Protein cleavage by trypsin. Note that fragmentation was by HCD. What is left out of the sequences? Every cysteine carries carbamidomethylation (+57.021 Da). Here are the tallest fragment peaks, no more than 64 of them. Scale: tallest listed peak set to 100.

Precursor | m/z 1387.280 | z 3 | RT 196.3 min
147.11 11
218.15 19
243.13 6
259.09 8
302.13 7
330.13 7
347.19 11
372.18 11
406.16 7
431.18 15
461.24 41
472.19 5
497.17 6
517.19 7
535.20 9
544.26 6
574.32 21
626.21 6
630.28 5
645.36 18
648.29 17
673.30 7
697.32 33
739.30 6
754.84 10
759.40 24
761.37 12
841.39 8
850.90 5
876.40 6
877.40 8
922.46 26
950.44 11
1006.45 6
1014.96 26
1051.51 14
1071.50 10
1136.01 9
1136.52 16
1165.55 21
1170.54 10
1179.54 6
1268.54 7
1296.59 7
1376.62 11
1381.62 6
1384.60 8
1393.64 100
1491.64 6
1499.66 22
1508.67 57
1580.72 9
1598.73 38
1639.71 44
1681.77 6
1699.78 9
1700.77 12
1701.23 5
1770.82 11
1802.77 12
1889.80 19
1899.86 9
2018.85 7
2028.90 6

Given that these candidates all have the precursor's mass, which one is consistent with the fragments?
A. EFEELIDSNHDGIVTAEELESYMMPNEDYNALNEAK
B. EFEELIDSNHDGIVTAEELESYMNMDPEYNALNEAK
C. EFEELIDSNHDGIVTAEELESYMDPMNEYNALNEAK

C, that is, EFEELIDSNHDGIVTAEELESYMDPMNEYNALNEAK. For the b and y ions, the match counts are 31 for A, 32 for B and 36 for C.

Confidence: 99%
Peak identities:
ion	m/z
y1	147.11
y2	218.15
int(EL)	243.13
int(EE)	259.09
int(TAE)	302.13
int(AEE)	330.13
y3	347.19
int(EEL)	372.18
b3	406.16
int(TAEE)	431.18
y4	461.24
int(PMNE)	472.19
int(SYMD)	497.17
b4-H2O	517.19
b4	535.20
y5	574.32
b5-H2O	630.28
y6	645.36
b5	648.29
y12++	697.32
y13++	754.84
y7	759.40
b6	761.37
b15-H2O++	841.39
b7	876.40
b16-NH3++	877.40
y8	922.46
b17++	950.44
b18++	1014.96
y9	1051.51
b19++	1071.50
b20++	1136.01
b20++ M+1	1136.52
y10	1165.55
b21-H2O++	1170.54
b21++	1179.54
y11	1296.59
y12-NH3	1376.62
y12	1393.64
y13-NH3	1491.64
b13	1499.66
y13	1508.67
b14-H2O	1580.72
b14	1598.73
y14	1639.71
b15-H2O	1681.77
b15	1699.78
b29++	1701.23
b16	1770.82
y15	1802.77
y16	1889.80
b17	1899.86
y17	2018.85
b18	2028.90